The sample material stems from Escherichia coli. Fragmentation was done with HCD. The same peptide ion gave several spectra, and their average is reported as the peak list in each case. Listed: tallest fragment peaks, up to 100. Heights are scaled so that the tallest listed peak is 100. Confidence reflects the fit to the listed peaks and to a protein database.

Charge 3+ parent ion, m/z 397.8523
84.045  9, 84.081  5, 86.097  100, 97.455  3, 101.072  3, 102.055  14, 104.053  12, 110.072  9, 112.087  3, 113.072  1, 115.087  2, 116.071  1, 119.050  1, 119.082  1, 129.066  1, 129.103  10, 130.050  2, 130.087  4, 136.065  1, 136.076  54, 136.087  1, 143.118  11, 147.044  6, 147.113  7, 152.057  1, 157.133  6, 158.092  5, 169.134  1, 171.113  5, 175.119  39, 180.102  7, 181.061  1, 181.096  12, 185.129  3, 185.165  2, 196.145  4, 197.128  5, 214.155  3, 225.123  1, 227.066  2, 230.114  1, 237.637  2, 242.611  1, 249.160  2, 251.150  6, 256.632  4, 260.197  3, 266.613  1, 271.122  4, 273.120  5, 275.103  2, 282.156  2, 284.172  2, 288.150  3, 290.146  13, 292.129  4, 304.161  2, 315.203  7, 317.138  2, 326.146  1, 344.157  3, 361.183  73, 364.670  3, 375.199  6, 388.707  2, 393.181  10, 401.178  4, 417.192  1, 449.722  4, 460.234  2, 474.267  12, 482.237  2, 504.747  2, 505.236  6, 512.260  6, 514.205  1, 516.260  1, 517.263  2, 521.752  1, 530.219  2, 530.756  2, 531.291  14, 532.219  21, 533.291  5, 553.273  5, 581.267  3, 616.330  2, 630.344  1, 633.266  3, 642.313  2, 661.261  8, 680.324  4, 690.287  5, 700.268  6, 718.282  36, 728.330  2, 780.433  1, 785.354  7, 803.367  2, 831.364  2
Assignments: 175.119 -> y1 +R | 290.146 -> y2 +D | 361.183 -> y3 +A | 181.096 -> y3 2+ | 474.267 -> y4 +L | 237.637 -> y4 2+ | 531.291 -> y5 +G | 530.756 -> y9 2+ | 288.150 -> b2 +MR | 417.192 -> b3 +E | 532.219 -> b4 +D | 266.613 -> b4 2+ | 661.261 -> b5 +E | 718.282 -> b6 +G | 831.364 -> b7 +L | 158.092 -> y1-NH3 | 273.120 -> y2-NH3 | 344.157 -> y3-NH3 | 521.752 -> y9-H2O 2+ | 271.122 -> b2-NH3 | 136.065 -> b2-NH3 2+ | 514.205 -> b4-H2O | 700.268 -> b6-H2O | 633.266 -> a5 | 690.287 -> a6 | 803.367 -> a7 | 143.118 -> internal GL-CO | 157.133 -> internal LA-CO | 171.113 -> internal GL | 185.129 -> internal LA | 401.178 -> internal RED | 530.219 -> internal REDE | 84.045 -> imm. E-H2O | 86.097 -> imm. L/I | 102.055 -> imm. E | 104.053 -> imm. M | 112.087 -> imm. R-NH3
Top hit: MREDEGLADR
Certainty: high, 99%
PTMs: none
Chemical formula: C46H78N16O19S
Bond coverage: 9 of 9
Species: Escherichia coli
Residues the ladder does not order: none